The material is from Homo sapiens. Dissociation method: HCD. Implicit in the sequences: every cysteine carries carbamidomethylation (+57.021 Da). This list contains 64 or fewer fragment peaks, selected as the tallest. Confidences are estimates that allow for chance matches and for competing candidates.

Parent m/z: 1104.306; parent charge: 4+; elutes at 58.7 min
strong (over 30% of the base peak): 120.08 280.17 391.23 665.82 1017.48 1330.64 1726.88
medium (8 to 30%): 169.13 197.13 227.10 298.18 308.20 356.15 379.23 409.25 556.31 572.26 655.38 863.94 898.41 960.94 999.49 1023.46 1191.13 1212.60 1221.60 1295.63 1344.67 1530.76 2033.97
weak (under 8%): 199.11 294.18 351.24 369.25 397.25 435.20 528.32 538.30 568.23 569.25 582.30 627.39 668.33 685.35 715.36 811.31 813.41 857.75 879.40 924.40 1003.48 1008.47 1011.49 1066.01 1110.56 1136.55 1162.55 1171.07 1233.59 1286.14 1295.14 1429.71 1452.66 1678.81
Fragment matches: [(435.20, "y3"), (572.26, "y4"), (685.35, "y5"), (813.41, "y6"), (999.49, "y7"), (1162.55, "y8"), (1233.59, "y9"), (1330.64, "y10"), (665.82, "y10^2"), (1429.71, "y11"), (715.36, "y11^2"), (1530.76, "y12"), (1726.88, "y14"), (863.94, "y14^2"), (1191.13, "y20^2"), (227.10, "b2"), (356.15, "b3"), (568.23, "b5"), (811.31, "b8"), (924.40, "b9"), (1023.46, "b10"), (1136.55, "b11"), (1452.66, "b15"), (879.40, "b18^2"), (960.94, "b19^2"), (2033.97, "b20"), (1017.48, "b20^2"), (1066.01, "b21^2"), (1171.07, "b23^2"), (1221.60, "b24^2"), (1295.14, "b25^2"), (1344.67, "b26^2"), (668.33, "y5-NH3"), (1008.47, "b20-H2O^2"), (1212.60, "b24-H2O^2"), (1286.14, "b25-H2O^2"), (199.11, "a2"), (169.13, "int(VP-CO)"), (197.13, "int(VP)"), (280.17, "int(PVT-H2O)"), (298.18, "int(PVT)"), (308.20, "int(IPP)"), (397.25, "int(VPVT)"), (409.25, "int(PPLT)"), (556.31, "int(PPLTF)"), (582.30, "int(PAHYI)"), (655.38, "int(PPLTFV)"), (120.08, "immonium F"), (1295.63, "b25^2 iso1")]
Rank 1: PEEPDGGELVLGGSDPAHYIPPLTFVPVTVPAYWQIHMER [99%]
Mods: none | Formula: C204H301N49O59S | Share of listed intensity explained: 87% | Bond coverage: 26 of 39 | From protein: Napsin-A (NAPSA, O96009) | Location: 225-264 | Observed mass: 4413.195 Da | Residues whose order the peaks leave open: P1-E2, P4-D5, G6-E8, G12-D15, P16-H18, P22-L23, P27-V28, M38-R40